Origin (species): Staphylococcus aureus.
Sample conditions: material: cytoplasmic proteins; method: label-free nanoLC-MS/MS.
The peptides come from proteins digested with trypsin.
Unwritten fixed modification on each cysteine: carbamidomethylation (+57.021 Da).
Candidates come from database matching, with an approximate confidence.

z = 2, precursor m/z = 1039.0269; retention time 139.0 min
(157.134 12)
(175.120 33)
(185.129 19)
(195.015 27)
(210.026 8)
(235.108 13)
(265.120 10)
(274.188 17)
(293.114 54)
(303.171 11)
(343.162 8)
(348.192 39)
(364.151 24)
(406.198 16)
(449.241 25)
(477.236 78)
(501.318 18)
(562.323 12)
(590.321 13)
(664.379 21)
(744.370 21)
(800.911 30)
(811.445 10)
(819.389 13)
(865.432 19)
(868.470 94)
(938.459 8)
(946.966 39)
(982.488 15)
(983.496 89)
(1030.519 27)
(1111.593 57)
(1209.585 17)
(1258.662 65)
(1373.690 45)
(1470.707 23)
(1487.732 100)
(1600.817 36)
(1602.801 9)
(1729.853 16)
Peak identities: 175.12 y(1), 274.19 y(2), 501.32 y(4), 664.38 y(5), 811.45 y(6), 868.47 y(7), 983.50 y(8), 1111.59 y(9), 1258.66 y(10), 1373.69 y(11), 1487.73 y(12), 744.37 y(12)++, 1600.82 y(13), 800.91 y(13)++, 1729.85 y(14), 865.43 y(14)++, 946.97 y(15)++, 982.49 y(16)++, 185.13 b(2), 348.19 b(3), 477.24 b(4), 590.32 b(5), 819.39 b(7), 1209.59 b(10), 1470.71 y(12)-NH3, 938.46 y(15)-NH3++, 157.13 a(2), 449.24 a(4), 562.32 a(5), 1030.52 parent-NH3++, 235.11 internal-AY, 265.12 internal-YE-CO, 293.11 internal-YE, 343.16 internal-IND, 364.15 internal-AYE, 406.20 internal-YEI
Matches:
* LAYEINDFKDGFYNIVR - 99%
Mods: none
Formula: C97H141N23O28
Theoretical neutral mass: 2076.0316 Da
Mass error: +3.7 ppm
Backbone bonds with an ion: 15 of 16
Neutral mass: 2076.039 Da
Order taken from the database: N14-I15